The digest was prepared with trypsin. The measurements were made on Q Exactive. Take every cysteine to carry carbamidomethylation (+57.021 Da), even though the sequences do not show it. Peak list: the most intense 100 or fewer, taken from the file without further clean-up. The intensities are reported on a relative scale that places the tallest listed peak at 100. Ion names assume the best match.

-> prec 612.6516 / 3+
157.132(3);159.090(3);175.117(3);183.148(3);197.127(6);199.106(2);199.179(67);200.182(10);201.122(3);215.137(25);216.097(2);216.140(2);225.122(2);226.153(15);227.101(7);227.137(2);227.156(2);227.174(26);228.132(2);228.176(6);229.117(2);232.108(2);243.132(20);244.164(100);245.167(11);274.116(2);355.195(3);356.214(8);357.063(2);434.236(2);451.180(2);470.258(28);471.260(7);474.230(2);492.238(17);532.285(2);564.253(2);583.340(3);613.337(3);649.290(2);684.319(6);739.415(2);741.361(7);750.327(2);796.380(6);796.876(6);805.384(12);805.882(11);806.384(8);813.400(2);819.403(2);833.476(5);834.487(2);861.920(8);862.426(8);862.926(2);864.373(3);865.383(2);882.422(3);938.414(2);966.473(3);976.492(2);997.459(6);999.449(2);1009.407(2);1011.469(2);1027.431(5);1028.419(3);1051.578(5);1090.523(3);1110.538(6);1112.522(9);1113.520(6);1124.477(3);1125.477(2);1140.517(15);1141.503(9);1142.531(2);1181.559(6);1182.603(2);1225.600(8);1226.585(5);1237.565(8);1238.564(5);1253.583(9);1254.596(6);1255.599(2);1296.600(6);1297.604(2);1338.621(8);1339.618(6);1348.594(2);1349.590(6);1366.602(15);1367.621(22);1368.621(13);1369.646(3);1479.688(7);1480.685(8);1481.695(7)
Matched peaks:
m/z 244.164: y2
m/z 470.258: y4
m/z 583.340: y5
m/z 997.459: y8
m/z 1110.538: y9
m/z 1181.559: y10
m/z 1296.600: y11
m/z 1367.621: y12
m/z 684.319: y12++
m/z 805.384: y14++
m/z 861.920: y15++
m/z 227.174: b2
m/z 356.214: b3
m/z 976.492: b9
m/z 1090.523: b10
m/z 1253.583: b11
m/z 226.153: y2-H2O
m/z 227.137: y2-NH3
m/z 355.195: y3-H2O
m/z 796.380: y14-H2O++
m/z 199.179: a2
m/z 1225.600: a11
m/z 199.106: internal PE-CO
m/z 215.137: internal LE-CO
m/z 225.122: internal LE-H2O
m/z 227.101: internal PE
m/z 243.132: internal LE
m/z 200.182: a2 isotope
m/z 216.140: internal LE-CO isotope
m/z 227.156: y2-H2O isotope
m/z 228.176: b2 isotope
m/z 245.167: y2 isotope
m/z 471.260: y4 isotope
m/z 796.876: y14-H2O++ isotope
m/z 805.882: y14++ isotope
m/z 806.384: y14++ 2nd isotope
m/z 862.426: y15++ isotope
m/z 862.926: y15++ 2nd isotope
m/z 1254.596: b11 isotope
m/z 1255.599: b11 2nd isotope
m/z 1297.604: y11 isotope
m/z 1368.621: y12 isotope
Top candidate: ILELADALDNYIPEPK and a sodium ion in place of a proton (+21.982 Da), position not fixed by the fragments (confidence 0.90)
Measured neutral mass: 1834.933 Da